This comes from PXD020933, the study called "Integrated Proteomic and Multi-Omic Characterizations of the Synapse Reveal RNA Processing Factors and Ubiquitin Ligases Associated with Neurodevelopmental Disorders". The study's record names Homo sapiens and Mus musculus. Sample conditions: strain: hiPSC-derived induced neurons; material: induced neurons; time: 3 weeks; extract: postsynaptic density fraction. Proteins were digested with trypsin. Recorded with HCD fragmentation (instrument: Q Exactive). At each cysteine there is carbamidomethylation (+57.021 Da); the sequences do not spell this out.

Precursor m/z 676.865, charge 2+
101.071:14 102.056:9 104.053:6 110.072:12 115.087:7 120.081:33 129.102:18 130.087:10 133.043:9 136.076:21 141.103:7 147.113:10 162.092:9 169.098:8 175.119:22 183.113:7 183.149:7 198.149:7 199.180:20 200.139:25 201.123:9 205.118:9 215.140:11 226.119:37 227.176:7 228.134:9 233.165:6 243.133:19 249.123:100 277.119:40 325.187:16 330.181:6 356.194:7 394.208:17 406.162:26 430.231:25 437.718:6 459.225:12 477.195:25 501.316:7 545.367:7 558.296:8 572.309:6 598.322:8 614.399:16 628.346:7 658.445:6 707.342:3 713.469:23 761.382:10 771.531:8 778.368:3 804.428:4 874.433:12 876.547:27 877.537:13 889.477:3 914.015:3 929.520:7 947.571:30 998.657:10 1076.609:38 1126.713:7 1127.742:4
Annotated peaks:
mz,ion
175.12,y1
501.32,y4
614.40,y5
713.47,y6
947.57,y8
1076.61,y9
277.12,b2
406.16,b3
477.20,b4
249.12,a2
200.14,internal LN-CO
228.13,internal LN
102.06,imm(E)
136.08,imm(Y)
Likeliest peptide: [Delta:H(2)C(2)]-SYEAYVLNIVR, probability 65%
Observed mass: 1351.715 Da